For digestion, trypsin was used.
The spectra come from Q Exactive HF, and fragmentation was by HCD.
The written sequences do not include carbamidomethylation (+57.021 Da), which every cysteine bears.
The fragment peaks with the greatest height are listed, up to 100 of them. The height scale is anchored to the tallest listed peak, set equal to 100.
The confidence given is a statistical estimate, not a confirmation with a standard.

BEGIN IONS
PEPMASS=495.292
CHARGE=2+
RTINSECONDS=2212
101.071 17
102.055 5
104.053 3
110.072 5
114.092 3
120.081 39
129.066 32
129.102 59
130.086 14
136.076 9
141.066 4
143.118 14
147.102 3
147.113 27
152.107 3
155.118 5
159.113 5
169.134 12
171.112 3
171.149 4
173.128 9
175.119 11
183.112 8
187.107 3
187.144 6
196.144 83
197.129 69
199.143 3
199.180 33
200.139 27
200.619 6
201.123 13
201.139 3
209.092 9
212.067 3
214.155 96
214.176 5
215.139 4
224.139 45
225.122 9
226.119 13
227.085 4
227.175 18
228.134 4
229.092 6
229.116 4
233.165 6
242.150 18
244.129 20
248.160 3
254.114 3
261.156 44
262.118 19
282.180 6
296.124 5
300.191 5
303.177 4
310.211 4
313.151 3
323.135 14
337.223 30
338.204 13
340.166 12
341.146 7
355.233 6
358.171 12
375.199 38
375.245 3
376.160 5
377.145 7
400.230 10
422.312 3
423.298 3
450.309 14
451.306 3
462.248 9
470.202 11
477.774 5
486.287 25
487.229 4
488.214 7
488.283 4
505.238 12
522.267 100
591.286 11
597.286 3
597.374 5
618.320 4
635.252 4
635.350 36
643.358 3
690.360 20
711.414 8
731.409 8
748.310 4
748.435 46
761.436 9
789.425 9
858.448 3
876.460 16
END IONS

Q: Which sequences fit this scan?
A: QILIFNNK
Certainty: 0.99

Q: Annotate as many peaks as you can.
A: y4+ = 522.27, a2+ = 214.16, y1-H2O+ = 129.10, y6+ = 748.44, b2-H2O+ = 224.14, y2+ = 261.16, imm F = 120.08, y3+ = 375.20, y5+ = 635.35, int IL-CO = 199.18, b3-H2O+ = 337.22, y1+ = 147.11, parent-H2O++ = 486.29, y2-NH3+ = 244.13, int FN = 262.12, b2+ = 242.15, int IL = 227.18, a1+ = 101.07, y1-NH3+ = 130.09, b4-H2O+ = 450.31, b3-NH3+ = 338.20, y4-NH3+ = 505.24, y3-NH3+ = 358.17, b2-NH3+ = 225.12, y6-NH3+ = 731.41, b6-H2O+ = 711.41, b3+ = 355.23, int NN = 229.09, int FNN = 376.16, b5-H2O+ = 597.37, int LIFN = 488.28, y5-NH3+ = 618.32

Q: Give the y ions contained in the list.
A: y1, y2, y3, y4, y5 and y6.

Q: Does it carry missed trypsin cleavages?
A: There are none.

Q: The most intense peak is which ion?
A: m/z 522.267 is labelled y4+, which refers to the last 4 residues (FNNK), charge 1+.

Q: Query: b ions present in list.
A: b2 and b3.